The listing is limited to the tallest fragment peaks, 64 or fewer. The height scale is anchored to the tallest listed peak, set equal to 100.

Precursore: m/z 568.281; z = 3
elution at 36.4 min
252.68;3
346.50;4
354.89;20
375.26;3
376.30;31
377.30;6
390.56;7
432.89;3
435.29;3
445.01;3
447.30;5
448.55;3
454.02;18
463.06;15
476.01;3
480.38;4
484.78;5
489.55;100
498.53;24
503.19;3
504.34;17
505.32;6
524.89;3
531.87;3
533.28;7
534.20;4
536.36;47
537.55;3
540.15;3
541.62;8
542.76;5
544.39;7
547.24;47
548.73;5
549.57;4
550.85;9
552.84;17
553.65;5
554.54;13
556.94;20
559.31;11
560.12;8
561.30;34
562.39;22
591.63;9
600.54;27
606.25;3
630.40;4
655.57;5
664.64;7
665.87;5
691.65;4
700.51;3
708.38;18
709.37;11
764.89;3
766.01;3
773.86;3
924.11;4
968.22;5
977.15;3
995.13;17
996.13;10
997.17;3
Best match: [TMT6plex]-C[Carbamidomethyl]SEC[Carbamidomethyl]GTAFGQK[TMT6plex] [0.99]
Modifications: a TMT 6/10/11-plex tag on the N-terminus, carbamidomethylation on C1, carbamidomethylation on C4 and a TMT 6/10/11-plex tag on K11; Formula: C65[13C]8H117N17[15N]2O23S2; Monoisotopic mass: 1701.8220 Da; Share of listed intensity explained: 44%; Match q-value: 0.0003; Protein match: Zinc finger protein OZF (ZNF146, Q15072); Location: 158-168; Species: Homo sapiens; Neutral mass: 1701.821 Da
Marked peaks:
mz,ion
489.55,b7-H2O²⁺
561.30,y3
376.30,y1
600.54,b9²⁺
498.53,b7²⁺
354.89,y4²⁺
708.38,y4
504.34,y2
463.06,b6²⁺
709.37,y4 isotope
377.30,y1 isotope
505.32,y2 isotope
606.25,b3
252.68,y2²⁺

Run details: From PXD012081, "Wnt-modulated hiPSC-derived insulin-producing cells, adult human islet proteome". The sample material stems from Homo sapiens. Conditions of this sample: run type: fraction series; material: hiPSC-derived pancreatic endocrine cells and adult pancreatic islets (mixed in TMT pool); extract: basic pH reversed-phase peptide fraction. The proteins were cleaved with trypsin. MS instrument: Orbitrap Fusion | fragmentation: CID. Low-resolution MS/MS; allow 0.5 m/z on fragment masses.